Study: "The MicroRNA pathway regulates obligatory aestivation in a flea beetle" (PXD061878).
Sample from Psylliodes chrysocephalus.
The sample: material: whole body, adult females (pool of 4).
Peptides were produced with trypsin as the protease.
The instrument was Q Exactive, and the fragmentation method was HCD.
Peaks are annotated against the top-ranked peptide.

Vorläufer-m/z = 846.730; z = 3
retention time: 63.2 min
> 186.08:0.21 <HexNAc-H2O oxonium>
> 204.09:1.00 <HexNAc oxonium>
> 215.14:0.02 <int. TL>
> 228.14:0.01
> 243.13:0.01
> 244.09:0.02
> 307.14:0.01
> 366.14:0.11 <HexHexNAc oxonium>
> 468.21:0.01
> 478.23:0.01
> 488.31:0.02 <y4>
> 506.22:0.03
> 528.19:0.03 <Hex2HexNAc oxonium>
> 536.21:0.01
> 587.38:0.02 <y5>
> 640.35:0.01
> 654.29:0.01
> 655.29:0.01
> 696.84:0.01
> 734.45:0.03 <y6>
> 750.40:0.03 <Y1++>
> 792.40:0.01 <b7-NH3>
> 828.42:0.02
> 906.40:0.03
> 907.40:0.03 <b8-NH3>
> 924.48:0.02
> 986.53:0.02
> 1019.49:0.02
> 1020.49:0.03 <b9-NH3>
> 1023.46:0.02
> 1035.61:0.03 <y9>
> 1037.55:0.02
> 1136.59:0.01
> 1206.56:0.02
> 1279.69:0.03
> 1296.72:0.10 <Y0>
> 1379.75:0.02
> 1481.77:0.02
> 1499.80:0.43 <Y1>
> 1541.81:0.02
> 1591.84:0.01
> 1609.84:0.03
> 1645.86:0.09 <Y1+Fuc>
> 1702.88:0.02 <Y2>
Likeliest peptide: FN[+1241.4545]STLFVDIIK [good]
Chemical formula: C110H176N16O51; Monoisotopic mass: 2537.1670 Da; Intensity explained: 83%; Backbone bonds with an ion: 4 of 10; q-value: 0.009; Protein: Uncharacterized protein (PSYICH_LOCUS2365, A0A9P0CK82); Residues: 43-53; Measured neutral mass: 2537.168 Da